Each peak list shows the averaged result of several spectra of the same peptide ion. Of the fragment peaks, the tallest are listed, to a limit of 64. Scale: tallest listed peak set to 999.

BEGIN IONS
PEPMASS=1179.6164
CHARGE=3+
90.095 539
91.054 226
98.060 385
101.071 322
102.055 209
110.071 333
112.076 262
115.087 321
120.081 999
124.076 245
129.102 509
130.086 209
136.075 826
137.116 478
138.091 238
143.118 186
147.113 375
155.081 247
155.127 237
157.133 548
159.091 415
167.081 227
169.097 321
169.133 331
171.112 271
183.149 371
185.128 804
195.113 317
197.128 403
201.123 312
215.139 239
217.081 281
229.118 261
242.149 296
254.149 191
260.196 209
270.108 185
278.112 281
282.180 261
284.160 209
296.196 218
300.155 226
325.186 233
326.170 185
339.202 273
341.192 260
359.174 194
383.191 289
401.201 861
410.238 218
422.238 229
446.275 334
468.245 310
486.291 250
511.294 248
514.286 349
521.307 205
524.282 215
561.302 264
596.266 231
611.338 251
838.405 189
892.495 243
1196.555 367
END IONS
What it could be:
#1 AITDLPLPQPVVNNPSVMIN(deam)LIGSDVNYDWLK: about even, 40%
#2 AITDLPLPQPVVN(deam)NPSVMINLIGSDVNYDWLK: less likely, 30%
#3 AITDLPLPQPVVNN(deam)PSVMINLIGSDVNYDWLK: less likely, 20%
Protein's organism: Escherichia coli
Explained peaks (top candidate): y1 147.11, y2 260.20, y3 446.28, y4 561.30, y6 838.41, y10 1196.56, b2 185.13, b4 401.20, b5 514.29, b6 611.34, y1-H2O 129.10, y1-NH3 130.09, b4-H2O 383.19, a2 157.13, a5 486.29, PSV internal 284.16, PVV internal 296.20, QPV internal 325.19, DLP internal 326.17, LPQ internal 339.20, PVVN internal 410.24, PQPV internal 422.24, PQPVV internal 521.31, PVVNN internal 524.28, imm. Q 101.07, imm. Y 136.08, imm. W 159.09

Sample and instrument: The sample material stems from Escherichia coli. Fragmentation used: HCD.